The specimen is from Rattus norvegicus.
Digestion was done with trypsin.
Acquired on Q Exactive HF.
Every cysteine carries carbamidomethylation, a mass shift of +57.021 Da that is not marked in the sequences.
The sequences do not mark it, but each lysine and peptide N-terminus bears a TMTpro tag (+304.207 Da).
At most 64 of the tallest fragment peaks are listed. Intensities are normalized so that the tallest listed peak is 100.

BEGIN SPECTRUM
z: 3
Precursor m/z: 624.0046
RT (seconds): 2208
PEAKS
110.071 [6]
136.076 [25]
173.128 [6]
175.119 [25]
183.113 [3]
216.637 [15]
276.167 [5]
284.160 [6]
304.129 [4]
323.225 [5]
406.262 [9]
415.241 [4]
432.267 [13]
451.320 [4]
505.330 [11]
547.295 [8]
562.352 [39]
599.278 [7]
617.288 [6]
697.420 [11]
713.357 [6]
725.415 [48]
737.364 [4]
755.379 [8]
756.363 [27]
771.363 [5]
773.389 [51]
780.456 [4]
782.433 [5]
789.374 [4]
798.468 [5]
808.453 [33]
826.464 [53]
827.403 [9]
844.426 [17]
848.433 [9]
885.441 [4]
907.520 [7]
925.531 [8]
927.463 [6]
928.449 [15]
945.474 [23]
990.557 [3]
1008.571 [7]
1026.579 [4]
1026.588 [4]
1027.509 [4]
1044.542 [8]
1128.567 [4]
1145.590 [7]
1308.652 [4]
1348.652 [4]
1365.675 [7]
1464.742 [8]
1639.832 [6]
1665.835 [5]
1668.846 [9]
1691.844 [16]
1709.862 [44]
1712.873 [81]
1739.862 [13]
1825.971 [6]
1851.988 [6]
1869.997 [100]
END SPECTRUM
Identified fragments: 175.12 = y1, 432.27 = y3, 216.64 = y3++, 547.30 = y4, 773.39 = y6, 844.43 = y7, 945.47 = y8, 1044.54 = y9, 1145.59 = y10, 1308.65 = y11, 1365.68 = y12, 1464.74 = y13, 406.26 = b1, 505.33 = b2, 562.35 = b3, 725.42 = b4, 826.46 = b5, 925.53 = b6, 1026.58 = b7, 415.24 = y3-NH3, 755.38 = y6-H2O, 756.36 = y6-NH3, 827.40 = y7-NH3, 927.46 = y8-H2O, 928.45 = y8-NH3, 1027.51 = y9-NH3, 1128.57 = y10-NH3, 1348.65 = y12-NH3, 808.45 = b5-H2O, 907.52 = b6-H2O, 1008.57 = b7-H2O, 697.42 = a4, 798.47 = a5, 1870.00 = prec, 599.28 = internal PEDTR, 136.08 = Imm-Y
Best hit: TVGYTVTAPEDTRR, 0.99
Calculated mass: 1868.9917 Da
Precursor mass error: +0.2 ppm
Explained intensity: 70%
Bonds covered: 11 of 13
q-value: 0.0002
Protein match: Phosphomannomutase (Pmm2, B5DF46)
Protein's organism: Rattus norvegicus
Neutral mass: 1868.992 Da
Order not shown by the fragments: P9-E10, T12-R13